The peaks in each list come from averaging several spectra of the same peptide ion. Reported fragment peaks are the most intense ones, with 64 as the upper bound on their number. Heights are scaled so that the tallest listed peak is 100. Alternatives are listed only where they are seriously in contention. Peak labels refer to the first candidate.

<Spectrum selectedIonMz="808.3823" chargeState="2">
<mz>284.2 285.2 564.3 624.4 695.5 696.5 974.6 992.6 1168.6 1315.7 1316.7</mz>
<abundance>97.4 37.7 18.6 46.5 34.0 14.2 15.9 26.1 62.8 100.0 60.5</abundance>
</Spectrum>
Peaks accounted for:
| m/z | ion |
|---|---|
| 624.4 | y6 |
| 695.5 | y7 +A |
| 1168.6 | y12 |
| 1315.7 | y13 +F |
| 992.6 | b9 |
| 974.6 | b9-H2O |
| 696.5 | y7 iso1 |
| 1316.7 | y13 iso1 |
Leading candidate: YHFDLSGTAFGAMAK
Posterior probability: 90%
Could also be: none in contention
Mods: none
Backbone bonds with an ion: 4 of 14
Residues the ladder does not order: Y1-H2, D4-T8, F10-K15

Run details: Source species: Zea mays. Fragmentation by HCD. Low-resolution MS/MS; allow 0.5 m/z on fragment masses.